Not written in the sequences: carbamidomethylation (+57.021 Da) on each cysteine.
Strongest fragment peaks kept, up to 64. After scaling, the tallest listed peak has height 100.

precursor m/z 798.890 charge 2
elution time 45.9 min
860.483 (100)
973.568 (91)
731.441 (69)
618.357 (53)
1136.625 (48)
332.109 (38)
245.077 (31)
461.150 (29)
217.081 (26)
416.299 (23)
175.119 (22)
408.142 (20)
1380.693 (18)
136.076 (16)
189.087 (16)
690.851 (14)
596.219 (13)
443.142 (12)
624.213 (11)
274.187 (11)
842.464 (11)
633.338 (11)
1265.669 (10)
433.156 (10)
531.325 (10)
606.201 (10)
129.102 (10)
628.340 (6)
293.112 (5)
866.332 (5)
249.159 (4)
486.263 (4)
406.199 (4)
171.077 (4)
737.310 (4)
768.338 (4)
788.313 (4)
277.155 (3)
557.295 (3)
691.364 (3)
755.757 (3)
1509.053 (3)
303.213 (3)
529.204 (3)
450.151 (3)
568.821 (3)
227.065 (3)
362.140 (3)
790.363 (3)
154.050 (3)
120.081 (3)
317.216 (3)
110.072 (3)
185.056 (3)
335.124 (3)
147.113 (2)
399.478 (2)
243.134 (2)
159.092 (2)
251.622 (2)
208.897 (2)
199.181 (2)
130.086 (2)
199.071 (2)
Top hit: SEDEYLEISDIKR
Estimated confidence: 0.99
Modified residues: none
Calculated mass: 1595.7679 Da
Explained intensity: 88%
Cleavages seen: 11 of 12
From protein: Opioid-binding protein/cell adhesion molecule (OPCML, Q14982)
Protein positions: 182-194
Measured neutral mass: 1595.765 Da
Order taken from the database: S1-E2
Annotation: 136.076 -> imm(Y); 175.119 -> y1; 189.087 -> a2; 199.071 -> b2-H2O; 217.081 -> b2; 227.065 -> internal-ED-H2O; 243.134 -> internal-LE; 245.077 -> internal-ED; 249.159 -> internal-YL-CO; 277.155 -> internal-YL; 293.112 -> internal-EY; 303.213 -> y2; 332.109 -> b3; 406.199 -> internal-EYL; 408.142 -> internal-DEY; 416.299 -> y3; 433.156 -> a4; 443.142 -> b4-H2O; 461.150 -> b4; 531.325 -> y4; 568.821 -> y9++; 596.219 -> a5; 606.201 -> b5-H2O; 618.357 -> y5; 624.213 -> b5; 633.338 -> y10++; 690.851 -> y11++; 731.441 -> y6; 842.464 -> y7-H2O; 860.483 -> y7; 866.332 -> b7; 973.568 -> y8; 1136.625 -> y9; 1265.669 -> y10; 1380.693 -> y11

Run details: The origin of the sample is Homo sapiens. Fragmentation mode: HCD.